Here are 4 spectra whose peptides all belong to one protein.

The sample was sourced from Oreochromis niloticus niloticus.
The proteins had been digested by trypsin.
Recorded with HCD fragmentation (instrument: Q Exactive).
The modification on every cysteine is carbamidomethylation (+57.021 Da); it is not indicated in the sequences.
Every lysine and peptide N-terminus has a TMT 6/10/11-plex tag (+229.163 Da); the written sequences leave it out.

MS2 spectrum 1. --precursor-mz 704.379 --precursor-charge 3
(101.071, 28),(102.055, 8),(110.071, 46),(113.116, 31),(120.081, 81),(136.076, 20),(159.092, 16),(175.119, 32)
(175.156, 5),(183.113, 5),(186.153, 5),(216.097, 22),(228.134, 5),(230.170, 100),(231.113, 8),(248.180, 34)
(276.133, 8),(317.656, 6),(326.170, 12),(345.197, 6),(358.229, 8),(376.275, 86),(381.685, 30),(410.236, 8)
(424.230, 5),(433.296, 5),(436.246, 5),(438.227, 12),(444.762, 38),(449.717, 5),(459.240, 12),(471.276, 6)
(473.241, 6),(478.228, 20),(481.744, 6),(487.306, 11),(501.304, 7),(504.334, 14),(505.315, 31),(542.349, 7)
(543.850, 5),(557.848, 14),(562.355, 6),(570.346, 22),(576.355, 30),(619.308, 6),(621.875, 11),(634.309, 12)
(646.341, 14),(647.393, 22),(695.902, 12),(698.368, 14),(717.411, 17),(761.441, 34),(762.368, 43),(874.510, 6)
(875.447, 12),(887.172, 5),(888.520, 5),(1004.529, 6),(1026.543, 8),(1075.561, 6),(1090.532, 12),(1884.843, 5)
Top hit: QM(ox)EQISQFLNAAEK 99%
Fragment matches: 230.170 whole tag, 376.275 y1+, 120.081 immonium F, 762.368 b4+, 761.441 y5+, 505.315 y2+, 576.355 y3+, 101.071 immonium Q, 647.393 y4+, 698.368 p-H2O+++, 875.447 b5+, 1090.532 b7+, 634.309 b3+, 487.306 y2-H2O+, 1026.543 b7-CH4SO+, 102.055 immonium E, 358.229 b1+, 874.510 y6+

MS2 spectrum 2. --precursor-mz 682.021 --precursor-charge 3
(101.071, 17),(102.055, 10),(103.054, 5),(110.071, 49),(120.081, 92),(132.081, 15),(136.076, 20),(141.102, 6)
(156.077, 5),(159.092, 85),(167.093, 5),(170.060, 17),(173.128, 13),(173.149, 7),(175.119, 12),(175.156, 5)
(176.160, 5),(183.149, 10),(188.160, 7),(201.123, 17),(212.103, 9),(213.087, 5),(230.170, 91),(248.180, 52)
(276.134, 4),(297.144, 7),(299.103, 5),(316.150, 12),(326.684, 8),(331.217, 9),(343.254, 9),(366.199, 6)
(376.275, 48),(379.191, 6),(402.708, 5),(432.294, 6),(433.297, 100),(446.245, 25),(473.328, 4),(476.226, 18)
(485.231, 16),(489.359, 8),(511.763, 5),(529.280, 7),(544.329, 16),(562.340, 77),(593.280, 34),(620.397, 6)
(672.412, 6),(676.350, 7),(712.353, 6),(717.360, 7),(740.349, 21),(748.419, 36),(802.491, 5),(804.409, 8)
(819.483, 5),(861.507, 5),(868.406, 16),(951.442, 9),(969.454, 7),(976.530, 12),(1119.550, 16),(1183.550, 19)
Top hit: TDM(ox)FQTVDLWEGK 99%
Fragment matches: 433.297 y2+, 120.081 immonium F, 230.170 whole tag, 159.092 immonium W, 562.340 y3+, 376.275 y1+, 748.419 y4+, 593.280 b3+, 446.245 b2+, 740.349 b4+, 1183.550 b8+, 201.123 internal TV, 101.071 immonium Q, 544.329 y3-H2O+, 1119.550 b8-CH4SO+, 868.406 b5+, 173.128 internal TV-CO, 316.150 internal TVD, 976.530 y6+, 102.055 immonium E, 331.217 b1+, 951.442 b6-H2O+, 804.409 b5-CH4SO+, 969.454 b6+, 676.350 p-NH3+++, 529.280 b3-CH4SO+, 712.353 a4+, 366.199 y4-NH3++, 861.507 y5+, 276.134 internal FQ

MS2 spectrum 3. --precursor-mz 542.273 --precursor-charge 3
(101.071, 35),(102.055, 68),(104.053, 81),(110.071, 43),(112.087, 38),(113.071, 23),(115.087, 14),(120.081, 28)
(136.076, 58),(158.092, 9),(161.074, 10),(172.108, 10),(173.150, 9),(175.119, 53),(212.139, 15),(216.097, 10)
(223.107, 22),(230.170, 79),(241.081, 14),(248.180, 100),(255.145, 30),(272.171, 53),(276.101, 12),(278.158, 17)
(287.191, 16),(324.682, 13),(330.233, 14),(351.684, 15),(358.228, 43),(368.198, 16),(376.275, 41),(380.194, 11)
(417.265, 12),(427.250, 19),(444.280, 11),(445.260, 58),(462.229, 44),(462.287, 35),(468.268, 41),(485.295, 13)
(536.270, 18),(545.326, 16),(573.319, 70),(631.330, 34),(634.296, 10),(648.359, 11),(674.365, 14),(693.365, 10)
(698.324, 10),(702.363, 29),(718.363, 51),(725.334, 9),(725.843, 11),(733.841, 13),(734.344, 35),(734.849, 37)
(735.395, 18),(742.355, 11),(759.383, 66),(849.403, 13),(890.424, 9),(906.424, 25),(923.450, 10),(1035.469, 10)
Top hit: GASQEGMSYGRPR 99%
Fragment matches: 104.053 immonium M, 230.170 whole tag, 573.319 b4+, 102.055 immonium E, 759.383 b6+, 136.076 immonium Y, 445.260 b3+, 272.171 y2+, 175.119 y1+, 718.363 y6-NH3+, 462.229 y8++, 358.228 b2+, 468.268 y4-NH3+, 112.087 immonium R-NH3, 101.071 immonium Q, 631.330 y5-NH3+, 255.145 y2-NH3+, 702.363 b5+, 906.424 y8-NH3+, 427.250 b3-H2O+, 536.270 p-H2O+++, 735.395 y6+, 545.326 a4+, 287.191 b1+, 368.198 y6++, 674.365 a5+, 330.233 a2+, 485.295 y4+, 324.682 y5++, 849.403 y7-NH3+, 276.101 internal GMS, 417.265 a3+, 648.359 y5+, 742.355 b6-NH3+, 1035.469 y9-NH3+, 923.450 y8+, 634.296 y11++, 216.097 internal SQ, 158.092 y1-NH3+, 890.424 b7+

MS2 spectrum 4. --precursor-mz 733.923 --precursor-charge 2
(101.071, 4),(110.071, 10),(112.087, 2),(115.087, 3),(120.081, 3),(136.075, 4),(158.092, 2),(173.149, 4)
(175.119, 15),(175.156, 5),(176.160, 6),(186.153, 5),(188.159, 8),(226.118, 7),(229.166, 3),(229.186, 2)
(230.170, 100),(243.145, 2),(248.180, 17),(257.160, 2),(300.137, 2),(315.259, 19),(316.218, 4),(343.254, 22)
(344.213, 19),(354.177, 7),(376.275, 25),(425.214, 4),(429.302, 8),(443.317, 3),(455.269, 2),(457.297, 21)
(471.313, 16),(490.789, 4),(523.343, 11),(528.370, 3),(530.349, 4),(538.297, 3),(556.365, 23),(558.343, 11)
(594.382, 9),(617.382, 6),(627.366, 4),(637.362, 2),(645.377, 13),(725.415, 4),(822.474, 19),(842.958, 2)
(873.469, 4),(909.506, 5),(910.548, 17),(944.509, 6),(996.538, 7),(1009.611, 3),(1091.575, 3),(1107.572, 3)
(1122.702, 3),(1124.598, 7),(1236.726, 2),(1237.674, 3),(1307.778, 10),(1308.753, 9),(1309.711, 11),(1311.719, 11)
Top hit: IQSSPMAFK 99%
Fragment matches: 230.170 whole tag, 376.275 y1+, 343.254 b1+, 315.259 a1+, 822.474 y5+, 471.313 b2+, 645.377 b4+, 558.343 b3+, 523.343 y2+, 594.382 y3+, 996.538 y7+, 1124.598 y8+, 944.509 b7+, 617.382 a4+, 909.506 y6+, 101.071 immonium Q, 873.469 b6+, 530.349 a3+, 725.415 y4+, 627.366 b4-H2O+, 1107.572 y8-NH3+, 120.081 immonium F, 1091.575 b8+, 443.317 a2+, 300.137 internal PMA
Likely co-fragmented peptide: NLVPQQALVVR, charge 2, m/z 733.45; its peaks: 175.119 y1+, 457.297 b2+, 556.365 b3+, 910.548 y8+, 1009.611 y9+, 1122.702 y10+

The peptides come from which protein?
Transgelin (TAGLN, I3KIQ6).

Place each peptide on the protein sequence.
IQSSPMAFK (86-94), QMEQISQFLNAAEK (95-108), TDMFQTVDLWEGK (114-126), GASQEGMSYGRPR (189-201).

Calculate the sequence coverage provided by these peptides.
Of the 204 residues in the protein, the peptides cover 49, or 24%.